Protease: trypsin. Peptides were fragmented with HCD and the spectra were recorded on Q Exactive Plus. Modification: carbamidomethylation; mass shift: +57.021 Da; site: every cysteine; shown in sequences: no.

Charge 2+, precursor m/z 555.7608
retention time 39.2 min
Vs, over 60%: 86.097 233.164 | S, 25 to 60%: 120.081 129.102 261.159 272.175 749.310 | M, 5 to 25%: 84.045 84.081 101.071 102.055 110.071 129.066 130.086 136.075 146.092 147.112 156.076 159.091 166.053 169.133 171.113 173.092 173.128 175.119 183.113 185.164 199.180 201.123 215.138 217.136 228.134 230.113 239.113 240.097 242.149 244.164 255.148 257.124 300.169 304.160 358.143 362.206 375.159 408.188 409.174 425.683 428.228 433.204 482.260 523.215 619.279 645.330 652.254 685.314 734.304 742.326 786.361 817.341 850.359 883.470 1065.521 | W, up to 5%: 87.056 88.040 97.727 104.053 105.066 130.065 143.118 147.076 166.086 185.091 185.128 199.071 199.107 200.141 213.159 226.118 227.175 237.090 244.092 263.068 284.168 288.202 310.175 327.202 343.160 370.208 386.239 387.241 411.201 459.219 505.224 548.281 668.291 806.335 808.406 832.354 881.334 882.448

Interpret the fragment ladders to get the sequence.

Given a precursor m/z of 555.7608 and a charge of 2+, the neutral mass equals 1109.507 Da.

y series, read from the C-terminus, starting from water plus a proton (19.018):
y1 147.112: +128.094 = K
y3 408.188: +261.076 = a gap that may be C(+57.02) + T, or M(+15.99) + N (this step gives no order)
y4 523.215: +115.027 = D
y5 652.254: +129.039 = E
y6 749.310: +97.056 = P
Last y ion to MH+: 361.20 = an unread stretch

b ladder from the N-terminus, baseline proton = 1.007:
b2 261.159: +260.152 = a gap that may be F + L/I (this step gives no order)
b3 362.206: +101.047 = T
b 850.359: +488.153 = an unread stretch
Last b -> MH+ - H2O (whole peptide): 242.14 = a gap that may be E + L/I, or K + N (this step gives no order)

Between the cleavages of b 850.359 and y 408.188, by the precursor mass: 147.03 = M(+15.99)
Between the cleavages of b 850.359 and y 147.112, by the precursor mass: 114.05 = N

These steps get as far as [gap 260.152]TPEDM(ox)NK, leaving the gaps open.

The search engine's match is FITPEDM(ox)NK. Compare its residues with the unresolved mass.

FI accounts for the 260.152 gap (calc. 260.152).
Peptide mass: 1109.506 Da (calculated).

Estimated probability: 99%
Annotated peaks:
ion	m/z
y1	147.112
y3	408.188
y4	523.215
y5	652.254
y6	749.310
y6(2+)	375.159
y7(2+)	425.683
b2	261.159
b3	362.206
b7	850.359
y1-H2O	129.102
y1-NH3	130.086
y4-CH4SO	459.219
y6-CH4SO(2+)	343.160
y7-CH4SO	786.361
b6-H2O	685.314
b7-H2O	832.354
a2	233.164
imm(E-H2O)	84.045
imm(K-NH3)	84.081
imm(L/I)	86.097
imm(N)	87.056
imm(D)	88.040
imm(E)	102.055
imm(M)	104.053
imm(F)	120.081